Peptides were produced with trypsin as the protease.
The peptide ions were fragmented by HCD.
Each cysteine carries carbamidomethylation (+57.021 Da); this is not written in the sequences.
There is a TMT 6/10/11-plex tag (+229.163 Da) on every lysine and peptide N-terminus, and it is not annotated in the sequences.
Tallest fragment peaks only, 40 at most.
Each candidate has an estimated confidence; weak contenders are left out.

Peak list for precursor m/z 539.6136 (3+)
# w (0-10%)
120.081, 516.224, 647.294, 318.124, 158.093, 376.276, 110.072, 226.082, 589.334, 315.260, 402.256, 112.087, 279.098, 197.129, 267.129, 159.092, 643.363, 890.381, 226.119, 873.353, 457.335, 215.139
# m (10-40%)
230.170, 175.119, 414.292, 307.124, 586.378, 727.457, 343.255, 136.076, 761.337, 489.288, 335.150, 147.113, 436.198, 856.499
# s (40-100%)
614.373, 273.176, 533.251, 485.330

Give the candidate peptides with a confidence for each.
LAAEIENNPTCR [99%]

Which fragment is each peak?
614.37  b(4)
533.25  y(4)
485.33  b(3)
230.17  whole tag
175.12  y(1)
414.29  b(2)
586.38  a(4)
727.46  b(5)
343.26  b(1)
761.34  y(6)
335.15  y(2)
436.20  y(3)
856.50  b(6)
516.22  y(4)-NH3
647.29  y(5)
318.12  y(2)-NH3
158.09  y(1)-NH3
315.26  a(1)
112.09  imm(R-NH3)
267.13  y(4)²⁺
890.38  y(7)
873.35  y(7)-NH3
457.34  a(3)